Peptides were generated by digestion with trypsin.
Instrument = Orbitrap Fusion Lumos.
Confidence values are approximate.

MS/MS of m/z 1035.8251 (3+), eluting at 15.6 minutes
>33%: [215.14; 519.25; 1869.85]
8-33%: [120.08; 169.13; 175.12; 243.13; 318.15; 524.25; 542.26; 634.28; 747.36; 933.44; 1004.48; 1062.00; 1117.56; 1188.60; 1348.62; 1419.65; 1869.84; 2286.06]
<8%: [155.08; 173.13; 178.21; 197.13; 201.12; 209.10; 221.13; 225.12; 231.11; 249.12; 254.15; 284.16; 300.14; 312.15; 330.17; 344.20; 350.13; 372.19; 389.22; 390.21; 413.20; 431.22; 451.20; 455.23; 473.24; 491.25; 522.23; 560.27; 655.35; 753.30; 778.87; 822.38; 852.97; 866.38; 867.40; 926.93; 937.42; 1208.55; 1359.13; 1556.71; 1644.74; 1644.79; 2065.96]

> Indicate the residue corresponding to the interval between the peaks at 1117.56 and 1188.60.
The difference is 71.04, which corresponds to alanine (A), residue mass 71.04.

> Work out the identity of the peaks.
1869.85: y16; 519.25: y4; 215.14: a2; 933.44: y7; 1004.48: y8; 1419.65: y12; 1348.62: y11; 120.08: Imm-F; 243.13: b2; 1062.00: y19++; 2286.06: y20; 634.28: y5; 175.12: y1; 1117.56: y9; 1188.60: y10; 747.36: y6; 318.15: internal YGP; 169.13: internal PV-CO; 522.23: internal PESHA; 249.12: internal FT; 2065.96: y18; 197.13: internal PV; 473.24: b4-H2O; 560.27: b5-H2O; 155.08: internal GP; 372.19: b3-H2O; 221.13: internal FT-CO; 330.17: internal SLE; 451.20: internal PESH; 225.12: b2-H2O; 231.11: internal FT-H2O; 312.15: internal SLE-H2O; 254.15: internal GPV; 390.21: b3; 822.38: y14++; 173.13: internal SL-CO; 209.10: internal HA; 350.13: internal EYG; 201.12: internal SL; 1556.71: y13; 926.93: y16-NH3++; 491.25: b4; 778.87: y13++; 413.20: internal VPES

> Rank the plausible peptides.
EIFTSLEYGPVPESHAC[Carbamidomethyl]ALAWLDTQDR - 99%

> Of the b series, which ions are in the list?
b2, b3 and b4.

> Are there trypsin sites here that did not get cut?
None were missed.

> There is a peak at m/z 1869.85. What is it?
The ion observed at m/z 1869.85 is y16. It represents the last 16 residues (PESHACALAWLDTQDR), charge 1+.